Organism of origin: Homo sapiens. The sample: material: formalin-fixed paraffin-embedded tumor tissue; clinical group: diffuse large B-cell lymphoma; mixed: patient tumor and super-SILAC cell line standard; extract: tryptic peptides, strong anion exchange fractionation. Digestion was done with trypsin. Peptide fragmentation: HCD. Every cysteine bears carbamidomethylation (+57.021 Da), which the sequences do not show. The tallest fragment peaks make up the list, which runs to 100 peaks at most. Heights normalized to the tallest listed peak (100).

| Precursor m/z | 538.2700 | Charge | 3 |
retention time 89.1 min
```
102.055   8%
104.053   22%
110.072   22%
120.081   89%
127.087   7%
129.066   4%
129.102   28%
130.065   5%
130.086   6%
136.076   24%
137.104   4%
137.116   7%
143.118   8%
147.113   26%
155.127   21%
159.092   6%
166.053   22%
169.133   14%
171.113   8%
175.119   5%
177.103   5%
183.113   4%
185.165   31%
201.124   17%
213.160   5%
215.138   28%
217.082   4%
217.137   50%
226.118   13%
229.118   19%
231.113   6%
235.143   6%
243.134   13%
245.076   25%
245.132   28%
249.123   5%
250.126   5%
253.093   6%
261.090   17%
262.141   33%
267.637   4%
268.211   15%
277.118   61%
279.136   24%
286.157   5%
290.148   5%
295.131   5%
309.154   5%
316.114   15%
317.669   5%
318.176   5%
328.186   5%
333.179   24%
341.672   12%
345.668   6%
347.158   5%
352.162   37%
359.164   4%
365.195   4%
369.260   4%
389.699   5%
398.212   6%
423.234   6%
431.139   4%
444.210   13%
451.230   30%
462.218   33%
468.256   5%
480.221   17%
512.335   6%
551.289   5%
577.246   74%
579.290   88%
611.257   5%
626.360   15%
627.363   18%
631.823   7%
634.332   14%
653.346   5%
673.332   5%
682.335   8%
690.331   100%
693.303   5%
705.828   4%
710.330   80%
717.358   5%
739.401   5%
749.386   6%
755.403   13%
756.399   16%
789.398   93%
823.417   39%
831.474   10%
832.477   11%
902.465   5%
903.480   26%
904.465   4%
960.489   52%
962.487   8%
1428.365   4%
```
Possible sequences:
1. VDHVQMIVLDEADK via the M+1 peak 90%
Bond coverage: 11 of 13
Precursor neutral mass: 1611.788 Da (M+1 peak)
Labelled peaks: 102.06 is immonium E, 104.05 is immonium M, 110.07 is immonium H, 129.10 is y(1)-H2O, 130.09 is y(1)-NH3, 147.11 is y(1), 185.17 is internal IV-CO, 201.12 is internal LD-CO, 213.16 is internal IV, 217.08 is internal DE-CO, 217.14 is internal MI-CO, 226.12 is b(4) 2+, 229.12 is internal LD, 245.08 is internal DE, 245.13 is internal MI, 253.09 is internal DH, 262.14 is y(2), 290.15 is b(5) 2+, 316.11 is internal DEA, 328.19 is internal VLD, 333.18 is y(3), 345.67 is y(6) 2+, 347.16 is b(6)-NH3 2+, 352.16 is b(3), 365.20 is internal HVQ, 423.23 is a(4), 431.14 is internal DEAD, 444.21 is y(4)-H2O, 451.23 is b(4), 462.22 is y(4), 480.22 is internal DHVQ, 577.25 is y(5), 579.29 is b(5), 682.34 is a(6), 690.33 is y(6), 693.30 is b(6)-NH3, 710.33 is b(6), 789.40 is y(7), 823.42 is b(7), 904.47 is b(8)-H2O